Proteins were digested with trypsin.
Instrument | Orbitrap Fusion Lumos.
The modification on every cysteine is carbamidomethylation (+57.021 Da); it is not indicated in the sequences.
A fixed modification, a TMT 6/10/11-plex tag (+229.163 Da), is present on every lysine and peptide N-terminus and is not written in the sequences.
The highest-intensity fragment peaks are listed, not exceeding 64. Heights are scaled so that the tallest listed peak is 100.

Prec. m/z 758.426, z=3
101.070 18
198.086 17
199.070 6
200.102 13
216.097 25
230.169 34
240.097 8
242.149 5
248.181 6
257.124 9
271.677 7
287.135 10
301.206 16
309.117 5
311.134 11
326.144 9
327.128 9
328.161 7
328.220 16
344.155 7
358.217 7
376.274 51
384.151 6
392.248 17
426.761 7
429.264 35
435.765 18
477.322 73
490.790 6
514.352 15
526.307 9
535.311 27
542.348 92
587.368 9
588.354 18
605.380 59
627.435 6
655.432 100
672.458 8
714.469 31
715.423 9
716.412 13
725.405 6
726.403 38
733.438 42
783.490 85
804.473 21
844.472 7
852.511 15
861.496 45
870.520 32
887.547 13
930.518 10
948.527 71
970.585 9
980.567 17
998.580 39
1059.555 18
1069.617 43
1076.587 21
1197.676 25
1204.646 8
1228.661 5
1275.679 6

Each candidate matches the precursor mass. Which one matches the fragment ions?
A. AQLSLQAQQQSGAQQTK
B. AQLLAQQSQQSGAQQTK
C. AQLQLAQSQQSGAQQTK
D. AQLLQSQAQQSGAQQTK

D, AQLLQSQAQQSGAQQTK. How many b and y ions match? 15 for A, 15 for B, 15 for C and 19 for D.

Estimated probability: 99%
Peak identities:
101.070 imm Q
198.086 int. QS-H2O
200.102 int. QA
216.097 int. QS
230.169 intact tag
242.149 int. QL
257.124 int. QQ
287.135 int. SQA
301.206 b1
326.144 int. QSQ-H2O
328.161 int. QAQ
344.155 int. QSQ
358.217 y4-H2O(2+)
376.274 y1
429.264 b2
477.322 y2
514.352 a3
542.348 b3
587.368 y3-H2O
588.354 y3-NH3
605.380 y3
627.435 a4
655.432 b4
715.423 y4-H2O
716.412 y4-NH3
733.438 y4
783.490 b5
804.473 y5
844.472 y6-NH3
852.511 b6-H2O
861.496 y6
870.520 b6
930.518 y7-H2O
948.527 y7
970.585 a7
980.567 b7-H2O
998.580 b7
1059.555 y8-NH3
1069.617 b8
1076.587 y8
1197.676 b9
1204.646 y9
1275.679 y10